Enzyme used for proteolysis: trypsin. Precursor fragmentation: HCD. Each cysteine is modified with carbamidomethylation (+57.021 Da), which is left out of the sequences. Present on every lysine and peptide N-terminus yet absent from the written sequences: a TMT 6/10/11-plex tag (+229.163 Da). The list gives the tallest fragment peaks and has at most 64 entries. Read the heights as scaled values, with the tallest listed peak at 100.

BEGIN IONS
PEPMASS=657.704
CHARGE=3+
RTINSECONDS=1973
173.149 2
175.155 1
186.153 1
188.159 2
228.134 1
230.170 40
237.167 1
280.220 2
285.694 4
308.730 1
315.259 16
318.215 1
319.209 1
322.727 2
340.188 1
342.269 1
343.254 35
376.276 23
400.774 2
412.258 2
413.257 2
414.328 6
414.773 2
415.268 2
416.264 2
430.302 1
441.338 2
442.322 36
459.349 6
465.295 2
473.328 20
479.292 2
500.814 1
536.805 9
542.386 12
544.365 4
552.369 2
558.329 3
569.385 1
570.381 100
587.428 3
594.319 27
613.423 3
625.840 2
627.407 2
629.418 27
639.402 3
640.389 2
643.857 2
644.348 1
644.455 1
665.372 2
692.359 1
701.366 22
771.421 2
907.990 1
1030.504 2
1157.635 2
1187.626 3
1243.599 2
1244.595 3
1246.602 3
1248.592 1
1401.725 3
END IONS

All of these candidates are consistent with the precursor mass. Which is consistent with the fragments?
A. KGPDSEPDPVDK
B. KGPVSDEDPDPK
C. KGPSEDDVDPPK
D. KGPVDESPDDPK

C (KGPSEDDVDPPK).

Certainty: 0.99
What each peak is:
y1: 376.28
y2: 473.33
y2++: 237.17
y3: 570.38
y3++: 285.69
b1: 587.43
b2: 644.46
b2++: 322.73
b4++: 414.77
b5++: 479.29
b6++: 536.81
b7: 1187.63
b7++: 594.32
b8++: 643.86
b9: 1401.73
b9++: 701.37
y3-H2O: 552.37
b9-H2O++: 692.36
intact tag: 230.17